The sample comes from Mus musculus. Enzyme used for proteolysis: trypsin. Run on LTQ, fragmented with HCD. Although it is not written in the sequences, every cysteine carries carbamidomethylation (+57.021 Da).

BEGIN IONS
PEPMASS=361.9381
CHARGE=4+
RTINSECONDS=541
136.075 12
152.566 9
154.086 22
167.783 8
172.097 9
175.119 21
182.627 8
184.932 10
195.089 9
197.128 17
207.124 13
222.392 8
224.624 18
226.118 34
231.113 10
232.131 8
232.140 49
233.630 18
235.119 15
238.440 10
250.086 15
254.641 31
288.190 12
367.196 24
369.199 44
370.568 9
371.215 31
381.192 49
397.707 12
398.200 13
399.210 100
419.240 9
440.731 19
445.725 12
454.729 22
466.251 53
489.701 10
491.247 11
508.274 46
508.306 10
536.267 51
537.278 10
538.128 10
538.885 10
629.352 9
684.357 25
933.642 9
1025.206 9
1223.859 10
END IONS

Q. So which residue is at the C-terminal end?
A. That is arginine (R).

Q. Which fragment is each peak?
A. y1 = 175.119, y2 = 232.140, y3 = 369.199, y4 = 466.251, y4^2 = 233.630, y6 = 684.357, b5 = 399.210, b6 = 536.267, b8^2 = 381.192, b9^2 = 454.729, y7-NH3^2 = 398.200, b9-H2O^2 = 445.725, a5 = 371.215, a6 = 508.274, int(GH) = 195.089, int(HP-CO) = 207.124, int(PQ) = 226.118, int(HP) = 235.119

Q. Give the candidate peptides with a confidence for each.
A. RGAGGHPQFAPHGR
P(correct): 99%
Not ruled out: none found